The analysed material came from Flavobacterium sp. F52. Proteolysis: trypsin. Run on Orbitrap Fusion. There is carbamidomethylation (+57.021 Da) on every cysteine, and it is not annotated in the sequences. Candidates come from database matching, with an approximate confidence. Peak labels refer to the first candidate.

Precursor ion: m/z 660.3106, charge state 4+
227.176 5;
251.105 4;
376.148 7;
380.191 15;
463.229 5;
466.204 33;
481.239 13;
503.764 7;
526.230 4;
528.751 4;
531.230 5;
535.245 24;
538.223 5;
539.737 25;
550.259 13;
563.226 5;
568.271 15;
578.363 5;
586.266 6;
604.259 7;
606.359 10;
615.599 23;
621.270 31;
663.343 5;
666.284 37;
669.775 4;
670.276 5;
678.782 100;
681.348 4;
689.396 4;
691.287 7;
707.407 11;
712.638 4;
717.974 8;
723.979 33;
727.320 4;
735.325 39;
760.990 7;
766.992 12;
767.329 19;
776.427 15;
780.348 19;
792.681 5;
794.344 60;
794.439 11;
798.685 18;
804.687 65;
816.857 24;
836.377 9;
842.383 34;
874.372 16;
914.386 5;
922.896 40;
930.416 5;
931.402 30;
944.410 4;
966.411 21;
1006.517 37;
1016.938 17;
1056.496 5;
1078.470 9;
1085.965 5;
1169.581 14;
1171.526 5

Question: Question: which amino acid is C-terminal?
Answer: The residue is arginine (R).

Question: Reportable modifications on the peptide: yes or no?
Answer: No, there is none to report.

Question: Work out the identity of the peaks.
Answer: 678.782 y11^2+, 804.687 y20^3+, 794.344 y7, 922.896 y15^2+, 735.325 y12^2+, 1006.517 b9, 666.284 y6, 842.383 y21^3+, 466.204 y8^2+, 723.979 y18^3+, 621.270 y10^2+, 931.402 y8, 539.737 y9^2+, 535.245 y5, 816.857 y13^2+, 615.599 y15^3+, 966.411 y16^2+, 767.329 y19^3+ isotope, 1016.938 y17^2+, 874.372 y14^2+, 776.427 b7-H2O, 380.191 LEH internal, 1169.581 b10, 481.239 LEHT internal, 766.992 y19^3+, 794.439 b7, 707.407 b6, 606.359 b5, 1078.470 y9, 376.148 PDY internal, 604.259 PDYID internal, 503.764 b9^2+, 531.230 y9-NH3^2+, 563.226 DYFH internal, 578.363 a5, 670.276 y11-NH3^2+, 227.176 b2, 689.396 b6-H2O, 669.775 y11-H2O^2+

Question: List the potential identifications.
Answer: LILEHTSPDYIDYFHQMSASDR [99%]

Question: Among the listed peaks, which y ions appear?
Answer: y5, y6, y7, y8, y9, y10, y11, y12, y13, y14, y15, y16, y17, y18, y19, y20 and y21.

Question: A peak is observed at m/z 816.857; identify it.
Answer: Peak at m/z 816.857, assigned y13^2+: the last 13 residues (YIDYFHQMSASDR), charge 2+.

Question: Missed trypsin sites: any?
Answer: None were missed.

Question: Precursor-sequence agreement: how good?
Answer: That is an error of -1.4 ppm, since the calculated m/z is 660.3115.